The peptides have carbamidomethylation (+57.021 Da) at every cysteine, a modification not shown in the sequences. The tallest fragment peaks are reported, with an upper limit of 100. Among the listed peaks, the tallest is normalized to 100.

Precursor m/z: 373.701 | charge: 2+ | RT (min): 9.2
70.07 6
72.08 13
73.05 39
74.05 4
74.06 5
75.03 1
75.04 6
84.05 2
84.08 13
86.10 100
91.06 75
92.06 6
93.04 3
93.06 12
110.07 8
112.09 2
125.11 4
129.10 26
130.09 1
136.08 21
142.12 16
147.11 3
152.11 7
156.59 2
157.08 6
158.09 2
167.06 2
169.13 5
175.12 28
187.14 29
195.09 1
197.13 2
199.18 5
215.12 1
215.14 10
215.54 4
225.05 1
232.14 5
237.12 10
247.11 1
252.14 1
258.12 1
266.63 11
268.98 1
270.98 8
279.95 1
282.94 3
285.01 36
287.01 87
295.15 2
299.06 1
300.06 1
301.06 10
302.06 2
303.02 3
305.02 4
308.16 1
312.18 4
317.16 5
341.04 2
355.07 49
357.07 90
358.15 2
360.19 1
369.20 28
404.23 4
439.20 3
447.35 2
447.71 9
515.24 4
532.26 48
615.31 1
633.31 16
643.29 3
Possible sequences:
1. TLGWGGR [60%]
Annotated peaks: 74.06 [a1], 86.10 [imm. L/I], 112.09 [imm. R-NH3], 158.09 [y1-NH3], 175.12 [y1], 187.14 [a2], 197.13 [b2-H2O], 215.14 [b2], 232.14 [y2], 258.12 [y5-NH3++], 266.63 [y5++], 358.15 [int(GWGG)], 515.24 [y5-NH3], 532.26 [y5]

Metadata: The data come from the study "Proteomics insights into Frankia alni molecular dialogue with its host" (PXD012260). Species sampled: Frankia alni ACN14a. Recorded for this sample: strain: ACN14a. The digest was prepared with trypsin. Mass spectrometer used: Q Exactive.